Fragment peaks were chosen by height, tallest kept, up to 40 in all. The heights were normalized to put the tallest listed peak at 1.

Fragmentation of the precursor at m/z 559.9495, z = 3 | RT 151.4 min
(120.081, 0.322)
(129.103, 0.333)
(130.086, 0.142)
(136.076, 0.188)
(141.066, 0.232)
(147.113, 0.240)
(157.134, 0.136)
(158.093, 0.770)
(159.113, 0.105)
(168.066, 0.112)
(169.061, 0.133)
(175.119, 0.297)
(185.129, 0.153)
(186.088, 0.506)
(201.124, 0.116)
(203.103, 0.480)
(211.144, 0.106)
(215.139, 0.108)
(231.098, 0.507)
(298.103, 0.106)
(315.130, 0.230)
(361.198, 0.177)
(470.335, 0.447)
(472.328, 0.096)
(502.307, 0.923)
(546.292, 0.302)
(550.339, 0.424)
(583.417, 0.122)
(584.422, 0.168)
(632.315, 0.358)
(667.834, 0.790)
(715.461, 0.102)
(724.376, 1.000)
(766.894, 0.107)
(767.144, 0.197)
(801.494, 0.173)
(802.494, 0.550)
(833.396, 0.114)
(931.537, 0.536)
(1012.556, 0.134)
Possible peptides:
  TEIAGDLANRFEWR | very likely, 90%
Precursor mass error: -0.2 ppm
Share of listed intensity explained: 48%
Backbone bonds with an ion: 6 of 13
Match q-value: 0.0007
Protein: Teneurin-m (Ten-m, O61307)
Residues: 1743-1756
Protein's organism: Drosophila melanogaster
Fragment ions:
immonium F 120.081
internal IA-CO 157.134
y1-NH3 158.093
y1 175.119
internal IA 185.129
internal AN 186.088
a2 203.103
b2 231.098
y2 361.198
y8 2+ 546.292
y10 2+ 632.315
y11 2+ 667.834
y12 2+ 724.376

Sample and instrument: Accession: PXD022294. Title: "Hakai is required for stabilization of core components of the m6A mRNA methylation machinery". Material from Drosophila melanogaster was analysed. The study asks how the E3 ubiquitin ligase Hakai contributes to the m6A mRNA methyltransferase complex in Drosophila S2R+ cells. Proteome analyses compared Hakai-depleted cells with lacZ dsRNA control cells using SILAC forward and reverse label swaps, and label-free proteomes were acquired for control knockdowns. Cleavage enzyme: trypsin. The instrument was Q Exactive Plus, and the fragmentation method was HCD.